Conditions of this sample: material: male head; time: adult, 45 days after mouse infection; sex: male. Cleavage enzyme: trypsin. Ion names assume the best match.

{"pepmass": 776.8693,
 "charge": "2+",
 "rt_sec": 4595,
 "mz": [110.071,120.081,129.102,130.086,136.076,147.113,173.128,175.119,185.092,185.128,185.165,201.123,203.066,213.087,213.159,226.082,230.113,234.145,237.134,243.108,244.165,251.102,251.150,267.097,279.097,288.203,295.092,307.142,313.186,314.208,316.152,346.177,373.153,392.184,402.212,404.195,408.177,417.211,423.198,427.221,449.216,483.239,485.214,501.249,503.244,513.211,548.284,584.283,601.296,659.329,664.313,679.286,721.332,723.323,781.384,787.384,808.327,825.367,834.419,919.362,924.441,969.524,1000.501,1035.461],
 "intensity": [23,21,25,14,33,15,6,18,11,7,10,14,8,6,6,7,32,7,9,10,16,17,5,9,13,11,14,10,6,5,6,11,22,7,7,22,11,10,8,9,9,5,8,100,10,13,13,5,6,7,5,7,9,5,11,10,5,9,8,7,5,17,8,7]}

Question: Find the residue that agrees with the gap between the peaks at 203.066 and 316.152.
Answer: With a residue mass of 113.084, leucine or isoleucine (L/I) matches the gap of 113.086.

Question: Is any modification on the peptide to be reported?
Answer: Yes. To be listed: carbamidomethylation on C14.

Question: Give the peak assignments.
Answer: y1-H2O (129.10), y1-NH3 (130.09), Imm-Y (136.08), y1 (147.11), b2 (203.07), internal SAA (230.11), y2 (307.14), internal AALG (313.19), b3 (316.15), y3 (404.20), y4-H2O (483.24), y4 (501.25), y5 (664.31), y6 (721.33), y7 (834.42)

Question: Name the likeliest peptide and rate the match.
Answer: SDLSSSAALGYPPC[+57.0215]K
Assignment confidence: 99%

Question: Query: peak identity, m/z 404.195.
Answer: Identity of m/z 404.195: y3 - the last 3 residues (PCK), charge 1+.

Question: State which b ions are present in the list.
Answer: b2 and b3.